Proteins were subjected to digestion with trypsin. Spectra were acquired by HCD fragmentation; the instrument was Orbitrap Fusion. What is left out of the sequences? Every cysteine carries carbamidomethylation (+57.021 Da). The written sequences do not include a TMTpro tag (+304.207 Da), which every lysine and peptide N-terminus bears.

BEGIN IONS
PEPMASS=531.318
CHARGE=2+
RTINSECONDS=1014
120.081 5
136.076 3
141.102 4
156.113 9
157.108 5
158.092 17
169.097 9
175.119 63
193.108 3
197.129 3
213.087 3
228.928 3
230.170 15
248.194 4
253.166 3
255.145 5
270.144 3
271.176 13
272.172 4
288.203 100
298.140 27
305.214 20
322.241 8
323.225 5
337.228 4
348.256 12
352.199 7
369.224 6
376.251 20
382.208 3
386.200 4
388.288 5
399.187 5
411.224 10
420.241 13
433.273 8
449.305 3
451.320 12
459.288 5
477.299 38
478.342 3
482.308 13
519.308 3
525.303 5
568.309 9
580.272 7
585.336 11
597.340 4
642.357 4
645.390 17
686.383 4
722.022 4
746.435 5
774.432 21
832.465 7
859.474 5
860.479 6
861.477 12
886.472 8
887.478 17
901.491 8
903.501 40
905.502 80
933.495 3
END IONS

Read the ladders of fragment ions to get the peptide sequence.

A neutral mass of 1060.621 Da follows from the precursor at m/z 531.318 with charge 2+.

The y series is read from the C-terminus and starts from water plus a proton (19.018):
y1 175.119: +156.101 = R
y2 288.203: +113.084 = L/I
y? 585.336: +297.133 = unidentified residues
y? 686.383: +101.047 = T
How far from the last y ion to MH+? 375.25 = A with the terminal +304.21

Take a proton (1.007) as the start and read the b series from the N-terminus:
b1 376.251: +375.244 = A with the terminal +304.21
b2 477.299: +101.048 = T
b4 645.390: +168.091 = a gap that may be A + P (this step gives no order)
b5 774.432: +129.042 = E
End of the b ladder to MH+ - H2O: 269.19 = a gap that may be L/I + R (this step gives no order)

These steps get as far as AT<gap 168.091>ELR, leaving the gaps open. I and L are not distinguished.

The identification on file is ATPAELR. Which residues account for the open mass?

- PA: calculated 168.090, observed 168.091
The whole peptide comes to 1060.620 Da, against 1060.621 measured.

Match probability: 0.95
What each peak is: 175.119 is y1+ | 288.203 is y2+ | 585.336 is y5+ | 686.383 is y6+ | 376.251 is b1+ | 477.299 is b2+ | 645.390 is b4+ | 774.432 is b5+ | 157.108 is y1-H2O+ | 158.092 is y1-NH3+ | 271.176 is y2-NH3+ | 568.309 is y5-NH3+ | 459.288 is b2-H2O+ | 348.256 is a1+ | 449.305 is a2+ | 746.435 is a5+ | 141.102 is int(PA-CO) | 169.097 is int(PA) | 270.144 is int(TPA) | 298.140 is int(PAE) | 399.187 is int(TPAE) | 411.224 is int(PAEL) | 305.214 is whole tag